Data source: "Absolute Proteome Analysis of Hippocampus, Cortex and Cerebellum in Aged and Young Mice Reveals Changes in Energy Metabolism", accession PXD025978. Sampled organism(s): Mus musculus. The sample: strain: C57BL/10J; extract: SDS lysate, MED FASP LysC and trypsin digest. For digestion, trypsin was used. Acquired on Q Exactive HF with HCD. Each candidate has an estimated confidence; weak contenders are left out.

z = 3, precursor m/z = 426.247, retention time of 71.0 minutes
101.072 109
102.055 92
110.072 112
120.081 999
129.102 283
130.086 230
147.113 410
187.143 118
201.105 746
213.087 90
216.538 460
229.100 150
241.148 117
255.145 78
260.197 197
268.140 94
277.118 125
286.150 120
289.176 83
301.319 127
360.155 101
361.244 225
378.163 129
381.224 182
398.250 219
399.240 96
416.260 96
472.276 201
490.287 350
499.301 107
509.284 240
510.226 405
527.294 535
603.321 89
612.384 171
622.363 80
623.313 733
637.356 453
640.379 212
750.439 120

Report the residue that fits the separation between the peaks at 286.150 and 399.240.
For a gap of 113.090, the match is leucine or isoleucine (L/I), with residue mass 113.084.

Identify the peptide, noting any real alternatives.
1. ERLQLFETLK [0.99]

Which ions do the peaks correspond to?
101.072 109 imm(Q)
102.055 92 a1
110.072 112 ?
120.081 999 imm(F)
129.102 283 y1-H2O
130.086 230 y1-NH3
147.113 410 y1
187.143 118 ?
201.105 746 ?
213.087 90 ?
216.538 460 ?
229.100 150 ?
241.148 117 ?
255.145 78 b4-H2O++
260.197 197 y2
268.140 94 b2-H2O
277.118 125 internal FE
286.150 120 b2
289.176 83 ?
301.319 127 ?
360.155 101 internal FET-H2O
361.244 225 y3
378.163 129 internal FET
381.224 182 b3-H2O
398.250 219 internal RLQ
399.240 96 b3
416.260 96 ?
472.276 201 y4-H2O
490.287 350 y4
499.301 107 a4
509.284 240 b4-H2O
510.226 405 ?
527.294 535 b4
603.321 89 ?
612.384 171 a5
622.363 80 b5-H2O
623.313 733 ?
637.356 453 y5
640.379 212 b5
750.439 120 y6

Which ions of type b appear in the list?
b2, b3, b4 and b5.